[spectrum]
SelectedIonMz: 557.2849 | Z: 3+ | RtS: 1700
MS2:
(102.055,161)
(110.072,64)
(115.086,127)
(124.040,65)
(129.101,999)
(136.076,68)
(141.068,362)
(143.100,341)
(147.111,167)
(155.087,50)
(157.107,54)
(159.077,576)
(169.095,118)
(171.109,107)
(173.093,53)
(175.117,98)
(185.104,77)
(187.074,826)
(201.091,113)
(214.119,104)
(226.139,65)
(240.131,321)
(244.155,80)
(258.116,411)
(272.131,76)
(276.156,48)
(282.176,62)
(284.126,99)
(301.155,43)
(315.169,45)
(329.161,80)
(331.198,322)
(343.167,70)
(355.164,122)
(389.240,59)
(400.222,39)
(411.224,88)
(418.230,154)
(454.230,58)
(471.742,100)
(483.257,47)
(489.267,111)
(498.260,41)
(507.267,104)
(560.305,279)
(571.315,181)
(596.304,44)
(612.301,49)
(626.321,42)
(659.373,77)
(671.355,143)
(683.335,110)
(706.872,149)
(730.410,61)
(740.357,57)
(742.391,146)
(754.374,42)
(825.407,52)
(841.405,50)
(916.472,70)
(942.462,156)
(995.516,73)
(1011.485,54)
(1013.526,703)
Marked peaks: y1 (147.111); y3 (331.198); y4 (418.230); y5 (489.267); y6 (560.305); y7 (659.373); y8 (730.410); y10 (916.472); y11 (1013.526); y11++ (507.267); y12++ (571.315); y14++ (671.355); y15++ (706.872); y16++ (742.391); b2 (187.074); b7++ (329.161); b8 (754.374); y1-H2O (129.101); y4-H2O (400.222); y11-H2O (995.516); y11-H2O++ (498.260); a2 (159.077); internal-AAA (214.119); internal-PGE (284.126); internal-PGEA (355.164); internal-PGEAV (454.230); immonium E (102.055)
Candidates, best first: {"GEAAAEKPGEAVAASPSK": "secure, 99%"}
Modified residues: none
Formula: C70H116N20O27
Calculated mass: 1668.8319 Da
Precursor mass error: +0.6 ppm
Matched intensity: 61%
Backbone bonds with an ion: 13 of 17
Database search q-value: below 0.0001
From protein: Myristoylated alanine-rich C-kinase substrate (MARCKS, P16527)
Location: 12-29
Order not fixed by the main ion series: G1-E2, A5-E6, G9-E10, P16-S17

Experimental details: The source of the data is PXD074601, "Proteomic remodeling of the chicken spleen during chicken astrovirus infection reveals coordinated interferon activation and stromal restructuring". Organism of origin: Gallus gallus. Conditions of this sample: strain: specific-pathogen-free White Leghorn; material: spleen; time: 4 days post-infection. The digestion used trypsin. Analysis was carried out on Q Exactive.